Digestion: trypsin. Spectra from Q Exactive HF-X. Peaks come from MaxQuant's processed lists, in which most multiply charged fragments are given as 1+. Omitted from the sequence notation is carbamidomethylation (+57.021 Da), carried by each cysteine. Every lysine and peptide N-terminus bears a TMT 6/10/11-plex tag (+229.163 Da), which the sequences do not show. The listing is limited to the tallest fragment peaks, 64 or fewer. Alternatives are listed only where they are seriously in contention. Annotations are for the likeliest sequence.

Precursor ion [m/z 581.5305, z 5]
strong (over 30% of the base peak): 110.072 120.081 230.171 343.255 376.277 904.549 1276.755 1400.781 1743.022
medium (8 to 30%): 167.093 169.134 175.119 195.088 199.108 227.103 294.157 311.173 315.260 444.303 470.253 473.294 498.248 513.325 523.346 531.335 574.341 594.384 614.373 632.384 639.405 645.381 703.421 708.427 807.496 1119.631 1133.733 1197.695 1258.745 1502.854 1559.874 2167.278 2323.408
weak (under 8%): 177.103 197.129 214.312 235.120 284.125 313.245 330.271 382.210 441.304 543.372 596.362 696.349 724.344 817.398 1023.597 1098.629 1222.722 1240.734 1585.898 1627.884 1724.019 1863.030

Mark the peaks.
376.277,y1
523.346,y2
594.384,y3
708.427,y4
807.496,y5
904.549,y6
1098.629,y8
1197.695,y9
1627.884,y13
343.255,b1
444.303,b2
531.335,b3
632.384,b4
703.421,b5
1276.755,b8
1502.854,b10
1559.874,b11
1863.030,b14
513.325,b3-H2O
614.373,b4-H2O
1258.745,b8-H2O
315.260,a1
167.093,int. GH-CO
169.134,int. PV-CO
195.088,int. GH
197.129,int. PV
199.108,int. PE-CO
227.103,int. PE
235.120,int. HP
284.125,int. PEG
294.157,int. VGH
311.173,int. PVN
382.210,int. PVNA
473.294,int. KD
574.341,int. TKD
645.381,int. ATKD
110.072,H immonium
120.081,F immonium
230.171,intact tag

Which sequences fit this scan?
LTSTATKDPEGFVGHPVNAFK
Assignment confidence: 0.99

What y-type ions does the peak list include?
y1, y2, y3, y4, y5, y6, y8, y9 and y13.

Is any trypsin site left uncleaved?
The number of missed sites is 1: after K7.

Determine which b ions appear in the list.
b1, b2, b3, b4, b5, b8, b10, b11 and b14.